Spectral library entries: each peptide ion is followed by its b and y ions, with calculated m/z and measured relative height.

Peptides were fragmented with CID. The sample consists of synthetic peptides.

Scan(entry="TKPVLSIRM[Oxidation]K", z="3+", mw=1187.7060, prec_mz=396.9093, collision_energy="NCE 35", peak_mz=[230.150,382.228,448.290,480.289,521.807,763.449], intensity=[5,3,5,100,2,1], assignment=["b2","y6++","b8++","y8++","b9++","y6"])

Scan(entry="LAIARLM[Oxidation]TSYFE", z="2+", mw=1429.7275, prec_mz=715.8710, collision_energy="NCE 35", peak_mz=[295.129,298.213,369.250,443.763,458.192,487.279,525.351,531.750,545.224,567.268,568.810,623.810,638.435,642.344,646.272,659.329,785.470,793.307,886.518,906.391,973.550,1062.492,1133.530,1136.613,1246.614,1283.682], intensity=[40,2,2,1,10,2,12,1,12,3,17,24,15,71,24,7,45,7,31,8,31,7,9,100,3,8], assignment=["y2","b3","b4","b8++","y3","b9++","b5","y8++","y4","y9++","b10++","y10++","b6","b11++","y5","y11++","b7","y6","b8","y7","b9","y8","y9","b10","y10","b11"])

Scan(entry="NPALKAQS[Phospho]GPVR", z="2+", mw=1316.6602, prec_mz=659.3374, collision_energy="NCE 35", peak_mz=[212.103,283.140,362.163,371.240,396.224,397.681,428.262,445.710,461.729,474.221,518.271,524.319,553.790,572.282,595.260,602.316,723.319,794.356,890.413,922.451,947.435,1035.535,1106.572,1143.556], intensity=[5,7,1,2,14,4,28,1,3,3,7,11,39,6,55,100,11,22,2,12,2,5,1,7], assignment=["b2","b3","y6++","y3","b4","y7++","y4","b8++","y8++","b9++","y9++","b5","y10++","b11++","y5","y11++","y6","y7","b8","y8","b9","y9","y10","b11"])

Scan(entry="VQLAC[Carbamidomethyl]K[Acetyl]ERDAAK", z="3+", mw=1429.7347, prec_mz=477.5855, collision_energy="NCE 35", peak_mz=[228.134,289.187,341.218,510.251,545.769,572.286,602.311,666.340], intensity=[11,1,3,3,17,2,100,9], assignment=["b2","y3","b3","y8++","y9++","b5","y10++","y11++"])

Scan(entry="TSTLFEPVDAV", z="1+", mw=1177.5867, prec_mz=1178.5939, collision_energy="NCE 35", peak_mz=[500.271,550.287,629.314,679.330,776.383,875.451,889.467,990.514,1061.515], intensity=[82,2,15,15,13,26,5,60,100], assignment=["y5","b5","y6","b6","y7","b8","y8","y9","b10"])

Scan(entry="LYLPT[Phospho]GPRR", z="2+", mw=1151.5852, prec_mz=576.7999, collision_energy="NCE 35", peak_mz=[175.119,243.151,277.155,331.220,333.658,382.184,390.239,428.273,438.726,485.294,487.292,520.258,666.308,668.305,725.327,763.361,876.445,978.481], intensity=[4,2,25,3,35,20,23,4,20,100,3,11,3,6,2,34,4,4], assignment=["y1","y4++","b2","y2","y5++","y6++","b3","y3","y7++","y4","b4","y8++","y5","b5","b6","y6","y7","b8"])

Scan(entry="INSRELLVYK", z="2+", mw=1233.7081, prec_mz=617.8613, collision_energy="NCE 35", peak_mz=[228.134,310.176,357.201,409.245,471.267,504.298,522.329,544.809,561.319,600.310,635.413,713.394,764.455,826.478,925.547,1007.588,1088.610], intensity=[1,36,4,10,3,5,5,2,6,12,4,9,2,29,100,2,33], assignment=["b2","y2","b6++","y3","b4","y8++","y4","b9++","y9++","b5","y5","b6","y6","b7","b8","y8","b9"])

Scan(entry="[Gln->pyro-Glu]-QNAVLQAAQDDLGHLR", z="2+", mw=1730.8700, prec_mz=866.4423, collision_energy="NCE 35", peak_mz=[288.203,297.119,396.188,425.262,482.283,509.272,512.762,548.281,595.367,612.310,637.330,668.852,708.367,710.394,718.386,753.905,779.405,825.421,953.480,1022.490,1024.517,1095.554,1137.517,1223.613,1336.697,1444.682,1557.766], intensity=[5,17,54,7,22,31,1,2,39,6,10,40,68,30,11,6,10,33,43,1,84,100,1,37,21,10,9], assignment=["y2","b3","b4","y3","y4","b5","y9++","y10++","y5","y11++","b6","y12++","b7","y6","y13++","y14++","b8","y7","y8","b10","y9","y10","b11","y11","y12","b14","b15"])

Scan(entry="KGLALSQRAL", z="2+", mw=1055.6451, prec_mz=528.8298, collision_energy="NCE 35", peak_mz=[186.124,203.139,242.168,299.208,344.211,359.240,370.245,379.730,427.764,436.272,463.283,464.782,483.329,487.299,570.361,574.331,687.415,698.420,758.452,854.521,871.536,925.558,928.557], intensity=[5,2,7,9,2,9,25,2,28,4,59,7,35,25,8,87,62,3,51,2,20,3,100], assignment=["b2","y2","b5++","b3","y6++","y3","b4","y7++","b8++","y8++","b9++","y9++","b5","y4","b6","y5","y6","b7","y7","b8","y8","b9","y9"])

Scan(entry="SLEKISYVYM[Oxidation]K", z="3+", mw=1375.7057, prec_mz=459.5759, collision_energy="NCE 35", peak_mz=[147.113,201.123,229.634,278.644,286.176,294.148,329.692,330.166,360.175,403.691,411.224,524.281,542.290,556.280,571.345,588.802,615.807,645.344,658.377,719.343,806.375,821.440], intensity=[1,11,1,5,1,2,3,2,5,8,7,5,3,12,16,100,3,6,4,3,1,7], assignment=["y1","b2","b4++","y4++","b5++","y2","b6++","b3","y5++","y6++","b7++","y8++","b9++","y4","b5","y9++","b10++","y10++","b6","y5","y6","b7"])